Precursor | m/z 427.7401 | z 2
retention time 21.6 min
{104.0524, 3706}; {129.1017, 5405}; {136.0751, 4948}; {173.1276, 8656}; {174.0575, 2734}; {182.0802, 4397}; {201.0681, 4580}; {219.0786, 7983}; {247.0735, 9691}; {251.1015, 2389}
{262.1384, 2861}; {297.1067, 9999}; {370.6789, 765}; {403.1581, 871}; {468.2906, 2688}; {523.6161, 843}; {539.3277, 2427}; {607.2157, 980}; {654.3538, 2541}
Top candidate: SIDAPVPR - probable, 90%
Monoisotopic mass: 853.4658 Da
Share of listed intensity explained: 21%
Bonds covered: 3 of 7
Protein match: Unidentified antibiotic-transport integral membrane ABC transporter (MSMEI_3038, I7G1A7)
Location: 209-216
Protein's organism: Mycolicibacterium smegmatis
Observed mass: 853.466 Da
Order not shown by the fragments: S1-I2, P5-R8
Annotation: 173.13 [a2] | 468.29 [y4] | 654.35 [y6] | 539.33 [y5]

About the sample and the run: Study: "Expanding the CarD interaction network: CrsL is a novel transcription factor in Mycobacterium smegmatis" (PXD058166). Taxon: Mycolicibacterium smegmatis. The sample: material: cells; genotype: CarD-FLAG; treatment: anhydrotetracycline induction; dose: 1 ng/mL anhydrotetracycline; time: stationary phase (24 h); medium: Middlebrook 7H9 with 0.2% glycerol and 0.05% Tween 80; extract: anti-FLAG immunoprecipitation eluate. The protease used was trypsin. MS/MS on Orbitrap Fusion Lumos, fragmentation by HCD.